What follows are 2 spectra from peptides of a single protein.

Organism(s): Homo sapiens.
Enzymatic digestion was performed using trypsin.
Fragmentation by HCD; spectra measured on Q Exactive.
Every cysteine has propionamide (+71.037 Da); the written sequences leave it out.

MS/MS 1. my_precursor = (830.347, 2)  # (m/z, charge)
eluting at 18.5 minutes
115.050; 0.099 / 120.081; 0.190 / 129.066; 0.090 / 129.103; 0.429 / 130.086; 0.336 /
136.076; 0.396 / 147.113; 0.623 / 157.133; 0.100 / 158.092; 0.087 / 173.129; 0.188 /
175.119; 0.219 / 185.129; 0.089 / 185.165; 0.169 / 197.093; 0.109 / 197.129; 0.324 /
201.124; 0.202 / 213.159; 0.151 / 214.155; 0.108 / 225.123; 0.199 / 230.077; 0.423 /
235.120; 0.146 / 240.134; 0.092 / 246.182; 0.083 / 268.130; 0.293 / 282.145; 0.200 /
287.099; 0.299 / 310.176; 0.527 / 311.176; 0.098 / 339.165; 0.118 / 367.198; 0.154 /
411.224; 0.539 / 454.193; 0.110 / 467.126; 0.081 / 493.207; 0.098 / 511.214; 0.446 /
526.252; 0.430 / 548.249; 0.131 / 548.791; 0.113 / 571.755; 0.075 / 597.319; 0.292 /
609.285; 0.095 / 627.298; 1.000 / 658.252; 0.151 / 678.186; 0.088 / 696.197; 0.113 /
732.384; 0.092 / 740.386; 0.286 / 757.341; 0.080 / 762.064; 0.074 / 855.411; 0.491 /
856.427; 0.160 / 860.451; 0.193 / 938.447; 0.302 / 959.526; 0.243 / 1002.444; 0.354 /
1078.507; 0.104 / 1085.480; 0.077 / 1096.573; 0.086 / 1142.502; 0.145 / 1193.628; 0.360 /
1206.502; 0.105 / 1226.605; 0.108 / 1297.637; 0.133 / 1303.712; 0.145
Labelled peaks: y1 +K at 147.11 | y2 +Y at 310.18 | y3 +T at 411.22 | y4 +D at 526.25 | y5 +T at 627.30 | y6 +I at 740.39 | y7 +D at 855.41 | y8 +M(+15.99) at 1002.44 | y10 +GM(+15.99) at 1206.50 | b2 +(-17.03)-QI at 225.12 | b3 +G at 282.15 | b4 +G at 339.17 | b5 +D at 454.19 | b6 +G at 511.21 | b7 +M(+15.99) at 658.25 | y1-H2O at 129.10 | y1-NH3 at 130.09 | y5-H2O at 609.29 | y8-CH4SO at 938.45 | y9-CH4SO at 1085.48 | y10-CH4SO at 1142.50 | b6-H2O at 493.21 | a2 at 197.13 | int(GG) at 115.05 | int(GGD) at 230.08 | int(GGDG) at 287.10 | int(DGM(+15.99)M(+15.99)) at 467.13 | imm. Y at 136.08
Putative peptide: (-17.03)-QIGGDGM(+15.99)M(+15.99)DITDTYK - 99%

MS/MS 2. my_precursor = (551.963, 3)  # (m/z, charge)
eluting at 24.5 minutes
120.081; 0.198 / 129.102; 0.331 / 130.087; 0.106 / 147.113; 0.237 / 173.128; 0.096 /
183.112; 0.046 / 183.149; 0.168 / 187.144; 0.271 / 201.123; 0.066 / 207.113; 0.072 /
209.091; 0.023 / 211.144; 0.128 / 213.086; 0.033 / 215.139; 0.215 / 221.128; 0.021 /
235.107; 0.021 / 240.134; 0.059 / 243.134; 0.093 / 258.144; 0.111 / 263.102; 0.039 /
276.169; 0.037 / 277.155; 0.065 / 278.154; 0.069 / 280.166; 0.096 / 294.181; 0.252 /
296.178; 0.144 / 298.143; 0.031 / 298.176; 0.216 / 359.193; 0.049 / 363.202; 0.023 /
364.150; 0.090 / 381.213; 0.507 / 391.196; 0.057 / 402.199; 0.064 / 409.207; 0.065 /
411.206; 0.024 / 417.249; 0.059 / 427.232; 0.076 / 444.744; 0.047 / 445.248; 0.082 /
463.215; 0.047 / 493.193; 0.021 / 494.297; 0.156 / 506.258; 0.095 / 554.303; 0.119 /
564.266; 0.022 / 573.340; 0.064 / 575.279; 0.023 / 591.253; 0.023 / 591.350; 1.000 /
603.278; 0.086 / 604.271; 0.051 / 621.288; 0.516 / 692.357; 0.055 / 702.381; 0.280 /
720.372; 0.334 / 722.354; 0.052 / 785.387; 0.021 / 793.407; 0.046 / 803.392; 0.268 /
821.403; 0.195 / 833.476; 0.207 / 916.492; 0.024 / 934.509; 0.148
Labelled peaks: y1 +K at 147.11 | y2 +F at 294.18 | y3 +S at 381.21 | y4 +L at 494.30 | y5 +P at 591.35 | y5(2+) at 296.18 | y7 +LE at 833.48 | b2 +KE at 258.14 | b3 +T at 359.19 | b4 +F at 506.26 | b5 +D at 621.29 | b7 +VT at 821.40 | b7(2+) at 411.21 | y1-H2O at 129.10 | y1-NH3 at 130.09 | y2-H2O at 276.17 | y2-NH3 at 277.16 | y3-H2O at 363.20 | y5-H2O at 573.34 | y6-H2O at 702.38 | b2-H2O at 240.13 | b5-H2O at 603.28 | b7-H2O at 803.39 | b7-H2O(2+) at 402.20 | a7 at 793.41 | int(VT-CO) at 173.13 | int(VT-H2O) at 183.11 | int(PL-CO) at 183.15 | int(TL-CO) at 187.14 | int(VT) at 201.12 | int(SF-CO) at 207.11 | int(PL) at 211.14 | int(TL) at 215.14 | int(SF) at 235.11 | int(LE) at 243.13 | int(FD) at 263.10 | int(PLS-H2O) at 280.17 | int(PLS) at 298.18 | int(TFD) at 364.15 | int(PLSF) at 445.25 | int(TFDV) at 463.22 | int(ETFD) at 493.19 | imm. F at 120.08
Putative peptide: KETFDVTLEPLSFK - 99%

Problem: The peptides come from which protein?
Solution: Coagulation factor XIII A chain (F13A1, P00488).

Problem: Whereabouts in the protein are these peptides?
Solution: QIGGDGMMDITDTYK (469-483), KETFDVTLEPLSFK (571-584).

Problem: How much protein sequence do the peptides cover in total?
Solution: They cover 29 of 732 residues (4%).